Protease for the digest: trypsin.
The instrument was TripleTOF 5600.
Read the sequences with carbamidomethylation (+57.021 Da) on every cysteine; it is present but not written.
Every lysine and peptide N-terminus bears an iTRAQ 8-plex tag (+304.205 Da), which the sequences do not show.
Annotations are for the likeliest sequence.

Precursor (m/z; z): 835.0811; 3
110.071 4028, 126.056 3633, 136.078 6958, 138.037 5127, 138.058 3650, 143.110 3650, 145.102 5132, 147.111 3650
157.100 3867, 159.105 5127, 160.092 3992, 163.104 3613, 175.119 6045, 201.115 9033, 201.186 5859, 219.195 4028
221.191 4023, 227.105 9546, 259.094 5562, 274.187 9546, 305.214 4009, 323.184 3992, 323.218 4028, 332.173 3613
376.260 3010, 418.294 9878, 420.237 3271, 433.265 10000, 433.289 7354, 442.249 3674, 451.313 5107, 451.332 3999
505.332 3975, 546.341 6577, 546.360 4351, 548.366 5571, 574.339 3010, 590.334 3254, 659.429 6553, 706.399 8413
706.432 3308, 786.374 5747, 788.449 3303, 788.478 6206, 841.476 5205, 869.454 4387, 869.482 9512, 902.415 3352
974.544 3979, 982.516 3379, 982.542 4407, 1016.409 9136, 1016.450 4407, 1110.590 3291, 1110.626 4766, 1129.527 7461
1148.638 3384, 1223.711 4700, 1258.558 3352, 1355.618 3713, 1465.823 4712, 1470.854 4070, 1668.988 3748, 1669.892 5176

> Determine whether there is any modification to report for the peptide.
No.

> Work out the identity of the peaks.
175.119 -> y1 +R, 274.187 -> y2 +V, 786.374 -> y6, 1016.450 -> y8 +DD, 1129.527 -> y9 +I, 1258.558 -> y10 +E, 1355.618 -> y11 +P, 433.265 -> b1 +Q, 546.360 -> b2 +I, 659.429 -> b3 +L, 788.478 -> b4 +E, 974.544 -> b6 +EG, 442.249 -> y4-H2O, 136.078 -> Imm-Y, 305.214 -> whole tag

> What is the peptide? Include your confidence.
* QILEEGSSPEIDDYYADVR [high]

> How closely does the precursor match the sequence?
Calculated m/z 835.0762 implies an error of +5.8 ppm.

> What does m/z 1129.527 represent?
The ion y9 accounts for m/z 1129.527: the last 9 residues (IDDYYADVR), charge 1+.